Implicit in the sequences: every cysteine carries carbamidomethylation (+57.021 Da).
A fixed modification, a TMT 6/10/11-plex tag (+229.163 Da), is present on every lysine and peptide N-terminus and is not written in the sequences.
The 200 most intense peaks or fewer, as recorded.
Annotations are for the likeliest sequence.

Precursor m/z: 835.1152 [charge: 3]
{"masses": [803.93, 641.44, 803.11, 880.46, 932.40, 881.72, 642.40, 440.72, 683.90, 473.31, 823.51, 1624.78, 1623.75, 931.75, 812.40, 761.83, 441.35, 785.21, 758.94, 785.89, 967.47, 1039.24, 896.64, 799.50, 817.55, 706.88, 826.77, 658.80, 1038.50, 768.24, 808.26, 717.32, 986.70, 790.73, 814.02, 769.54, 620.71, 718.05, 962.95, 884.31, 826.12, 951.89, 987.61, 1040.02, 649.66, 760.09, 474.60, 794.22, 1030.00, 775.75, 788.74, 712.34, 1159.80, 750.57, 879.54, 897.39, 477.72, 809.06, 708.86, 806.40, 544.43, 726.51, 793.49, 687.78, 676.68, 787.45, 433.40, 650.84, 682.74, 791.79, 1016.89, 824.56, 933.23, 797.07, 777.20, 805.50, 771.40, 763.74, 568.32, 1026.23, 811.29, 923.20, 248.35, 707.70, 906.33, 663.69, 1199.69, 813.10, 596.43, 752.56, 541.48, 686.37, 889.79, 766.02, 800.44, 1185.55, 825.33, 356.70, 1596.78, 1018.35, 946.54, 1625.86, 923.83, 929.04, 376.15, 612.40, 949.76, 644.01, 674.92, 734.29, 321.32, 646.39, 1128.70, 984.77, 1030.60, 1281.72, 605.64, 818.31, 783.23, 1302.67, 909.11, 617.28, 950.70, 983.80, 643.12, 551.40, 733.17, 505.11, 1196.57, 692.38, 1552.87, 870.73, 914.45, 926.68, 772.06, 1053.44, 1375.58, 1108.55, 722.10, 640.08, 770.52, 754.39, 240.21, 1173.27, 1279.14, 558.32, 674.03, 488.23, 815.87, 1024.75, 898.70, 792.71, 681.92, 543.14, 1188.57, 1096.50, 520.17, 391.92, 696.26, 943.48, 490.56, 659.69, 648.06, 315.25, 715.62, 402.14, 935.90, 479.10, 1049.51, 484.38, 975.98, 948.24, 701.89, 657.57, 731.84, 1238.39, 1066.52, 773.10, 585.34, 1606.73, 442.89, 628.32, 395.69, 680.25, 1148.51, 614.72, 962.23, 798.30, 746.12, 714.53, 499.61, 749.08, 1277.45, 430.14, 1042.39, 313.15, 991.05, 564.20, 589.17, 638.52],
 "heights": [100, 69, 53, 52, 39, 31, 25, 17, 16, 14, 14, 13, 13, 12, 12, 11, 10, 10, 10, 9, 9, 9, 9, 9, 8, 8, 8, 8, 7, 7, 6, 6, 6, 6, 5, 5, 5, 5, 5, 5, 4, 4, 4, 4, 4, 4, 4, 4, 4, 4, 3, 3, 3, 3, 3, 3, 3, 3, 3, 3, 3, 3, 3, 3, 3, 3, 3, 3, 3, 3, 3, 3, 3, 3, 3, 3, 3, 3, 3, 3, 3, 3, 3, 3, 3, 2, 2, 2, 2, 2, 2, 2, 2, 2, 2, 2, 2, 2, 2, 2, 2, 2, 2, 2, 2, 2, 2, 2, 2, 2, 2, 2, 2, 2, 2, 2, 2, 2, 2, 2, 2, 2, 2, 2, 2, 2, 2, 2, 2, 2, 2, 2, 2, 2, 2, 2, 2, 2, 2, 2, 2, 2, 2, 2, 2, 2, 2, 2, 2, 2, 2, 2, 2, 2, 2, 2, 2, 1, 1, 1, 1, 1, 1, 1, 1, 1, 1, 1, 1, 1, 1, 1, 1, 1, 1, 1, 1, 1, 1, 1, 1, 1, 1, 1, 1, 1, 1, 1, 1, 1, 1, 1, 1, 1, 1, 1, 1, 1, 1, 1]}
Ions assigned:
440.72 y7²⁺
473.31 y2
544.43 y3
641.44 y4
642.40 y4 M+1
712.34 y5
717.32 b5
812.40 b14²⁺
880.46 y7
896.64 b16²⁺
932.40 b17²⁺
967.47 b7
1038.50 b8
1623.75 b14
1624.78 b14 M+1
Candidate: IMADGSYAPQTSTAPAAPAPK, 0.99
Mods: only the fixed ones
Monoisotopic mass: 2502.3194 Da
Intensity explained: 29%
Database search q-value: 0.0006
Measured neutral mass: 2502.324 Da
Residues the ladder does not order: I1-G5, S6-Y7, P9-A14, P15-A16, P20-K21

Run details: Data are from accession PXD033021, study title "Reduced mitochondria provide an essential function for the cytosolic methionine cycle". In terms of species, the sample is from Paratrimastix pyriformis. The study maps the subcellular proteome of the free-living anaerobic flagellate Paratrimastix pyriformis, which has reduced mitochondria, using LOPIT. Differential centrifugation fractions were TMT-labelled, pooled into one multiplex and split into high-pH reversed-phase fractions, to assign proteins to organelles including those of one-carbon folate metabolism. Experimental condition: material: cells; tmt channels: differential centrifugation subcellular fractions (LOPIT). The proteins underwent trypsin digestion. Note that the data were acquired on Orbitrap Fusion with CID fragmentation. The fragment scans are low resolution (about ±0.5 m/z).